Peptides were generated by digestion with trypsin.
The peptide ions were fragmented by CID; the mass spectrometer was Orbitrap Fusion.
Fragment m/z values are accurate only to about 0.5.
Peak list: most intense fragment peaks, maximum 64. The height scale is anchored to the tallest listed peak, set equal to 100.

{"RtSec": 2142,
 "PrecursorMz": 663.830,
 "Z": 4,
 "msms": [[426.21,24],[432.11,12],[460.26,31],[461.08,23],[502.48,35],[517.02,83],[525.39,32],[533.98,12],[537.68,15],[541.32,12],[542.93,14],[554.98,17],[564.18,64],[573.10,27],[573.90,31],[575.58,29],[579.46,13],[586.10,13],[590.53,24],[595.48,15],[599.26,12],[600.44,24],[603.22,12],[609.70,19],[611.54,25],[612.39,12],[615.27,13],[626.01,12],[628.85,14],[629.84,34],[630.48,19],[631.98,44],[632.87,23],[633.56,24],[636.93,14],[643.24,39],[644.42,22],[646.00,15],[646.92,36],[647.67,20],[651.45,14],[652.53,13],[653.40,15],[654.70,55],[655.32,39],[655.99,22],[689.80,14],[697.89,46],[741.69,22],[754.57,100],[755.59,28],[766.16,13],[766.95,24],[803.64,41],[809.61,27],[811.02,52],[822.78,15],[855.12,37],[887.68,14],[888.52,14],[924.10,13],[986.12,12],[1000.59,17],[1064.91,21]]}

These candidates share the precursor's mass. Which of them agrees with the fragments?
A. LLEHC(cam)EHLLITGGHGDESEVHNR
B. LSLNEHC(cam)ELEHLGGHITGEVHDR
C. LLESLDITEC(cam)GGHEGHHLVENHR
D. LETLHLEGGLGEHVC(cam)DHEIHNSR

A
Ion types: b and y; matched: 21 for A, 6 for B, 7 for C and 5 for D.

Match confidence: very high
Annotated peaks:
y14++	754.57
b8++	517.02
y15++	811.02
y13++	697.89
b10++	629.84
y4	525.39
b7++	460.26
y3	426.21
b5	653.40